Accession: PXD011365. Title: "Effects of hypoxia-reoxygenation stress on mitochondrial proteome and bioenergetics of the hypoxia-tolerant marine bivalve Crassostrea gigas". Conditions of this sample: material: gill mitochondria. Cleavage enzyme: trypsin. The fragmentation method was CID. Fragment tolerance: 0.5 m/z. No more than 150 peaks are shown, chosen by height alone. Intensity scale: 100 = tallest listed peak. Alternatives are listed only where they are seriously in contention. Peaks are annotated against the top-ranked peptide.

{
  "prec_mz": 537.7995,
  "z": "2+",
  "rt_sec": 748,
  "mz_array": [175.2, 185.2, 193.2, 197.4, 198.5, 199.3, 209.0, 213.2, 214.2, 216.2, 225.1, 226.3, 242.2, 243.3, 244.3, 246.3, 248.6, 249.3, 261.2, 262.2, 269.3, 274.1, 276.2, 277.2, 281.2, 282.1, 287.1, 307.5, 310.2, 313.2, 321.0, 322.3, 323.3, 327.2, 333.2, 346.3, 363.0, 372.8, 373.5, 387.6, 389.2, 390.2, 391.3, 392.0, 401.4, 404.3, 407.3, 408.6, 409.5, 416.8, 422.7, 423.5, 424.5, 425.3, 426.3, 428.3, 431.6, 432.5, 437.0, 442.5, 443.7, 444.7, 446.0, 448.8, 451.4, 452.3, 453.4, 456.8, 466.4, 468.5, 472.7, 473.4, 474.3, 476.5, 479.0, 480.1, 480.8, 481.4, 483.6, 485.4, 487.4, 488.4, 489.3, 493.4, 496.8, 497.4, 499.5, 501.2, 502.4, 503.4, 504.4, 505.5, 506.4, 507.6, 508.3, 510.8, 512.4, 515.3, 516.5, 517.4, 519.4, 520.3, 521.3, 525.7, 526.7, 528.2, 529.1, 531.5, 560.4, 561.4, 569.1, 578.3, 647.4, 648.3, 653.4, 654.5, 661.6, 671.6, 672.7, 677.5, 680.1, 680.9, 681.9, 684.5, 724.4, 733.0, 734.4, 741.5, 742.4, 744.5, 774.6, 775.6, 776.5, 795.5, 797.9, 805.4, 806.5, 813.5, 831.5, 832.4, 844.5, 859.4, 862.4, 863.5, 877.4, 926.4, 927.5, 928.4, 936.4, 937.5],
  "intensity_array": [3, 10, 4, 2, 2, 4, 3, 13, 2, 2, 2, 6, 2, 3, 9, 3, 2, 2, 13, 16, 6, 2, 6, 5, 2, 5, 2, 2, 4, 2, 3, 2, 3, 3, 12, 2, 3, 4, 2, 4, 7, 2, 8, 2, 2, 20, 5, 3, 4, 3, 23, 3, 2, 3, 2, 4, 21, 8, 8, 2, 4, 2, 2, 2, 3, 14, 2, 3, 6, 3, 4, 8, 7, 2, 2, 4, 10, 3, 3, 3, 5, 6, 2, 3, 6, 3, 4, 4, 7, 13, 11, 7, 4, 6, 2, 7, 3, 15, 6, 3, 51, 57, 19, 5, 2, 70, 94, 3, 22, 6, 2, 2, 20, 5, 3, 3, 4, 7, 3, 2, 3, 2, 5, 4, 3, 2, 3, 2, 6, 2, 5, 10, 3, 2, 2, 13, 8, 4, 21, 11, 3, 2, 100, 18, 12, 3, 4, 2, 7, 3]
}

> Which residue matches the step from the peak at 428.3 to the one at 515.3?
That is a gap of 87.0, so it matches serine (S) (residue mass 87.0).

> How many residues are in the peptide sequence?
It contains 11 residues.

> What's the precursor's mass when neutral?
Neutral mass = 2 × (m/z − 1.00728) = 1073.584 Da.

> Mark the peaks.
175.2 y1; 262.2 y2; 333.2 y3; 404.3 y4; 503.4 y5; 560.4 y6; 647.4 y7; 775.6 y8; 862.4 y9; 213.2 b2; 428.3 b4; 515.3 b5; 742.4 b8; 813.5 b9; 244.3 y2-H2O; 844.5 y9-H2O; 653.4 b7-H2O; 795.5 b9-H2O; 185.2 a2; 529.1 parent-H2O^2; 516.5 b5 isotope; 561.4 y6 isotope; 648.3 y7 isotope; 776.5 y8 isotope; 863.5 y9 isotope

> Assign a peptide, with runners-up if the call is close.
{"VISQSGVAASR": "high"}

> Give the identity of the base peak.
For m/z 862.4, the assignment is y9: the last 9 residues (SQSGVAASR), charge 1+.

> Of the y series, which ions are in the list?
y1, y2, y3, y4, y5, y6, y7, y8 and y9.

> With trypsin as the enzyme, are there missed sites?
None.

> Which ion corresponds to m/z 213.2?
Peak at m/z 213.2, assigned b2: the first 2 residues (VI), charge 1+.